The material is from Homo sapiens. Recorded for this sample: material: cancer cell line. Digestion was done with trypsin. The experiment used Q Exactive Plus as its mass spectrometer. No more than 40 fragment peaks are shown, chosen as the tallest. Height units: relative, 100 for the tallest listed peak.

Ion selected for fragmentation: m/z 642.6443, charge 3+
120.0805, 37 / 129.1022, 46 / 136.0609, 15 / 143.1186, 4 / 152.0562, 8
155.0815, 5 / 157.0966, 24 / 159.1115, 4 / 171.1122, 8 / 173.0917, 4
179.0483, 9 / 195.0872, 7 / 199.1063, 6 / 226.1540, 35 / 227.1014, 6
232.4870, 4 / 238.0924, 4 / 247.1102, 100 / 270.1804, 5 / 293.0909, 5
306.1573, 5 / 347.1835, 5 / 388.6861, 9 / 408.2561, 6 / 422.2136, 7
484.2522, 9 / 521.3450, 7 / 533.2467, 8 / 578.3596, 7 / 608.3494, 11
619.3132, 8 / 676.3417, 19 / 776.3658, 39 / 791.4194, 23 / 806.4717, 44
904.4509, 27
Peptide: KPS(ph)LIGLDPEQGHLNPM (good)
Modified residues: phosphorylation on S3
Backbone bonds with an ion: 5 of 16
Protein: Phosphatidylinositol 3,4,5-trisphosphate-dependent Rac exchanger 1 protein (PREX1, Q8TCU6)
Neutral mass: 1924.911 Da
Order not shown by the fragments: K1-P2, S3-I5, L7-D8, P9-N15, P16-M17
Annotation:
m/z 143.1186: int(IG-CO)
m/z 171.1122: int(IG)
m/z 195.0872: int(GH)
m/z 199.1063: int(PE-CO)
m/z 226.1540: b2
m/z 227.1014: int(PE)
m/z 247.1102: y2
m/z 408.2561: b4-H3PO4
m/z 422.2136: int(GHLN)
m/z 521.3450: b5-H3PO4
m/z 578.3596: b6-H3PO4
m/z 619.3132: b5
m/z 676.3417: b6
m/z 791.4194: b15-H3PO4^2
m/z 806.4717: b8-H3PO4
m/z 904.4509: b8